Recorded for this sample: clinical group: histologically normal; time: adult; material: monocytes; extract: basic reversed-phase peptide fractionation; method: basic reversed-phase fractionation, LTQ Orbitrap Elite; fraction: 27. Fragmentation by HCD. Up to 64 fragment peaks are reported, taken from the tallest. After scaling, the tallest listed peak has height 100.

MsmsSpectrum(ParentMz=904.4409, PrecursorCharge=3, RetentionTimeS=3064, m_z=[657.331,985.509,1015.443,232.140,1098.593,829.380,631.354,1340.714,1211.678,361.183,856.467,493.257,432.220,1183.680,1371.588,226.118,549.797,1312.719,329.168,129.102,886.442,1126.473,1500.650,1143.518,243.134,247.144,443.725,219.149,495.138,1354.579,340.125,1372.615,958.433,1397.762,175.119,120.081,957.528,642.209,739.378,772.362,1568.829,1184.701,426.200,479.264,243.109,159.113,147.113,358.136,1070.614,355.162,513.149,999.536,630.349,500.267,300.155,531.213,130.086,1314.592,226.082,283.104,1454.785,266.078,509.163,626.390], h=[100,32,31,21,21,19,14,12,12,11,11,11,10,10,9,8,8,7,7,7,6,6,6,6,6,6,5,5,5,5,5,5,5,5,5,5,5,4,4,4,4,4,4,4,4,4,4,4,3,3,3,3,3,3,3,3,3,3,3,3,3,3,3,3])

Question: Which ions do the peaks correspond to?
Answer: 175.12 [y1] | 232.14 [y2] | 361.18 [y3] | 432.22 [y4] | 657.33 [y6] | 329.17 [y6(2+)] | 772.36 [y7] | 829.38 [y8] | 958.43 [y9] | 1015.44 [y10] | 1143.52 [y11] | 1371.59 [y14] | 1500.65 [y15] | 247.14 [b2] | 631.35 [b5] | 856.47 [b7] | 985.51 [b8] | 493.26 [b8(2+)] | 1098.59 [b9] | 549.80 [b9(2+)] | 1211.68 [b10] | 1340.71 [b11] | 1126.47 [y11-17] | 1354.58 [y14-17] | 219.15 [a2] | 1183.68 [a10] | 1312.72 [a11] | 226.12 [int. PQ] | 243.11 [int. NQ] | 243.13 [int. EL] | 300.16 [int. LEG] | 355.16 [int. PQE] | 358.14 [int. EGGN] | 426.20 [int. PQAE] | 120.08 [Imm-F]

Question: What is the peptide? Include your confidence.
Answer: {"VFLRDPQELLEGGNQGEGDPQAEGR": "99%"}

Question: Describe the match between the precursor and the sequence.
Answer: Compared with the calculated m/z (904.4388), the error amounts to +2.3 ppm.

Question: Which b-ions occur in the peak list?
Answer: b2, b5, b7, b8, b9, b10 and b11.